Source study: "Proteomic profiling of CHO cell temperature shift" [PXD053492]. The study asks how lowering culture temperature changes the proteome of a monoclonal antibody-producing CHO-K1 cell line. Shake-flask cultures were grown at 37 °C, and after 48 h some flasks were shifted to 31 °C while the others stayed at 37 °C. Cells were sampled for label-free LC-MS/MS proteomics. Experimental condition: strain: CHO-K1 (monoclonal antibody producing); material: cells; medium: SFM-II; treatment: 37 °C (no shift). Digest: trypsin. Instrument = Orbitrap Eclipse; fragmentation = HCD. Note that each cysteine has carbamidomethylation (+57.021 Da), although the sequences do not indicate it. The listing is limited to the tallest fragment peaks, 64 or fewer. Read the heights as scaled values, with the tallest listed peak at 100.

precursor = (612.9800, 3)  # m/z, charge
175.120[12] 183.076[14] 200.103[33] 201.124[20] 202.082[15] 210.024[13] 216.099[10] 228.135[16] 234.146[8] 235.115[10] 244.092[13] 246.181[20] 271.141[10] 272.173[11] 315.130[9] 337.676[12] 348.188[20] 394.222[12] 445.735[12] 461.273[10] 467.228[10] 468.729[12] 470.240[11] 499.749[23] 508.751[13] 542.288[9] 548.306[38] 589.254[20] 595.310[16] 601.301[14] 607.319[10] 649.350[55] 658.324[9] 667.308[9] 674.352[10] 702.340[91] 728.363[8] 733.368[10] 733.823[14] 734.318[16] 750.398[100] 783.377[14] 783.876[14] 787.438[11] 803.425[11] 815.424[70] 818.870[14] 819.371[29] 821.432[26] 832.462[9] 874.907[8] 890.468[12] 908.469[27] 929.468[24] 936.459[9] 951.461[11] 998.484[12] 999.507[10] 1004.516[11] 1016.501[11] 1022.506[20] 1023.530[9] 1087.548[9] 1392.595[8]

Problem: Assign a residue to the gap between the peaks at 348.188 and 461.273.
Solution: The step is 113.085; leucine or isoleucine (L/I) has residue mass 113.084 and matches it.

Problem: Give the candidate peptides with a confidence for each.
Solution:
1. SDRETLLNSATTSLNSK	99%

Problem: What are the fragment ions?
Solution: y2 234.146, y3 348.188, y4 461.273, y5 548.306, y6 649.350, y7 750.398, y8 821.432, y9 908.469, y10 1022.506, b5 589.254, b6 702.340, b7 815.424, b8 929.468, b9 1016.501, b9++ 508.751, b10 1087.548, y7-NH3 733.368, y8-H2O 803.425, y9-H2O 890.468, y9-H2O++ 445.735, b9-H2O 998.484, b9-H2O++ 499.749, internal-SL 201.124, internal-NS 202.082, internal-LN 228.135

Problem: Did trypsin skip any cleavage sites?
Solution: Uncut after R3; total 1.

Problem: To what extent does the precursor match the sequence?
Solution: The calculated m/z comes out at 612.9814, for an error of -2.3 ppm.

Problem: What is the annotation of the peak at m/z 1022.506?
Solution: At m/z 1022.506 the ion is y10, which denotes the last 10 residues (NSATTSLNSK), charge 1+.

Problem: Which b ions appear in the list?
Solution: b5, b6, b7, b8, b9 and b10.